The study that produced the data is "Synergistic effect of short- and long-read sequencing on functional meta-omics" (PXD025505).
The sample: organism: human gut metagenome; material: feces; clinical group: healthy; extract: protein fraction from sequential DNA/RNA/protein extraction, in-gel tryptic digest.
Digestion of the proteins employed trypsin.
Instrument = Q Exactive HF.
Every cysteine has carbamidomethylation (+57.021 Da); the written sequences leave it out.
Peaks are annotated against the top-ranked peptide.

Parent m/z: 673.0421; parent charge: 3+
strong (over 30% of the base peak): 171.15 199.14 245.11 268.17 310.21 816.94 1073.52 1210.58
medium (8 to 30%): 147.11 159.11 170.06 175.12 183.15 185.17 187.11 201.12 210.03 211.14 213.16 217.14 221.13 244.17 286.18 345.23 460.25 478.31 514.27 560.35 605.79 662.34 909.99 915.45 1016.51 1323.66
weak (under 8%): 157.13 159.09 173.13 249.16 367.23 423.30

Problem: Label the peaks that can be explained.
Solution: 175.12 (y1) | 345.23 (y3) | 460.25 (y4) | 915.45 (y9) | 1016.51 (y10) | 1073.52 (y11) | 1210.58 (y12) | 605.79 (y12 2+) | 1323.66 (y13) | 662.34 (y13 2+) | 816.94 (y16 2+) | 909.99 (y18 2+) | 199.14 (b2) | 286.18 (b3) | 268.17 (b3-H2O) | 367.23 (b4-H2O) | 171.15 (a2) | 159.11 (int(VS-CO)) | 183.15 (int(PL-CO)) | 185.17 (int(LV-CO)) | 187.11 (int(VS)) | 211.14 (int(PL)) | 213.16 (int(LV)) | 310.21 (int(VPL)) | 423.30 (int(PLVL)) | 560.35 (int(PLVLH))

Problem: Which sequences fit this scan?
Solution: VVSVPLVLHGTSGVPDDAVR
ID confidence: confident

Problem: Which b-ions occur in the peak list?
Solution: b2 and b3.

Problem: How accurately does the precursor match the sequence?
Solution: Referenced to the computed m/z of 673.0407, the error is +2.0 ppm.

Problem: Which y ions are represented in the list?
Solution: y1, y3, y4, y9, y10, y11, y12, y13, y16 and y18.